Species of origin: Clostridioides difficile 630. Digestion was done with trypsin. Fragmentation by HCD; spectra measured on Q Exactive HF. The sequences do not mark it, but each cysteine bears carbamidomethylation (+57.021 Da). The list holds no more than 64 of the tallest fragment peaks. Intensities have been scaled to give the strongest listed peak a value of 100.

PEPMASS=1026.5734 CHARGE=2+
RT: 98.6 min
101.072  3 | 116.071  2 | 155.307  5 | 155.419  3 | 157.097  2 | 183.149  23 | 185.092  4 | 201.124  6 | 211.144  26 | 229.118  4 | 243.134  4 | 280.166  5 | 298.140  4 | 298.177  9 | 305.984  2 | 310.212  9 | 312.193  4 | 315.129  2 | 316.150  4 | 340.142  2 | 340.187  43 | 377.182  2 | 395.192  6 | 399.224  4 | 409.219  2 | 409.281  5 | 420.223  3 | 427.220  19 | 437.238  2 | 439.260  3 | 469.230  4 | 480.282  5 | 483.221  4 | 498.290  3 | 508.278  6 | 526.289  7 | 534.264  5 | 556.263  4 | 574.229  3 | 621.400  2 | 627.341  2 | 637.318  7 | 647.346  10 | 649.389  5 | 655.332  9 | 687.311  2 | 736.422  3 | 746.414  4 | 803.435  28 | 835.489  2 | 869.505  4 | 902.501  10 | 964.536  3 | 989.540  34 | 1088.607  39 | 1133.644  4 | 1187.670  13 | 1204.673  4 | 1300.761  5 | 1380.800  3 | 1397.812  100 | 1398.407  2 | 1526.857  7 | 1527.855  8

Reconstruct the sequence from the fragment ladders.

The uncharged mass of the precursor at m/z 1026.5734 (2+) is 2051.132 Da.

y series from the C-terminal end, starting value H2O + H+ (19.018):
y ion 420.223: +401.205 = a gap of unknown composition
y ion 534.264: +114.041 = N
y ion 647.346: +113.082 = L/I
y ion 746.414: +99.068 = V
y ion 803.435: +57.021 = G
y ion 902.501: +99.066 = V
y ion 989.540: +87.039 = S
y ion 1088.607: +99.067 = V
y ion 1187.670: +99.063 = V
y ion 1300.761: +113.091 = L/I
y ion 1397.812: +97.051 = P
y ion 1526.857: +129.045 = E
MH+ - last y ion: 525.28 = a gap of unknown composition

b series, N-terminal residue first, counted from a proton (1.007):
b2 229.118: +228.111 = a gap that fits D + L/I, or E + V, or M + P (order open)
b3 316.150: +87.032 = S
b5 526.289: +210.139 = a gap that fits L/I + P (order open)
b6 655.332: +129.043 = E
b ion 964.536: +309.204 = a gap of unknown composition

Partial sequence: <gap 228.111>S<gap 210.139>EPLVVSVGVLN<gap 401.205>. I and L are not distinguished.

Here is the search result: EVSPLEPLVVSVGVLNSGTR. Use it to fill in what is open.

Gap 228.111 -> EV (228.111)
Gap 210.139 -> PL (210.137)
Gap 401.205 -> SGTR (401.202)
Its calculated mass is 2051.126 Da, and the precursor gives 2051.132.

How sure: almost certain
Peaks accounted for:
m/z 157.097: VG internal
m/z 183.149: PL-CO internal
m/z 185.092: SP internal
m/z 201.124: a2
m/z 211.144: PL internal
m/z 229.118: b2
m/z 243.134: LE internal
m/z 280.166: SPL-H2O internal
m/z 298.140: b3-H2O
m/z 298.177: SPL internal
m/z 310.212: PLV internal
m/z 316.150: b3
m/z 340.187: PLE internal
m/z 395.192: b4-H2O
m/z 409.281: PLVV internal
m/z 420.223: y4
m/z 427.220: SPLE internal
m/z 437.238: PLEP internal
m/z 498.290: a5
m/z 508.278: b5-H2O
m/z 526.289: b5
m/z 534.264: y5
m/z 637.318: b6-H2O
m/z 647.346: y6
m/z 649.389: PLEPLV internal
m/z 655.332: b6
m/z 746.414: y7
m/z 803.435: y8
m/z 902.501: y9
m/z 964.536: b9
m/z 989.540: y10
m/z 1088.607: y11
m/z 1187.670: y12
m/z 1300.761: y13
m/z 1397.812: y14
m/z 1526.857: y15
m/z 1527.855: y15 isotope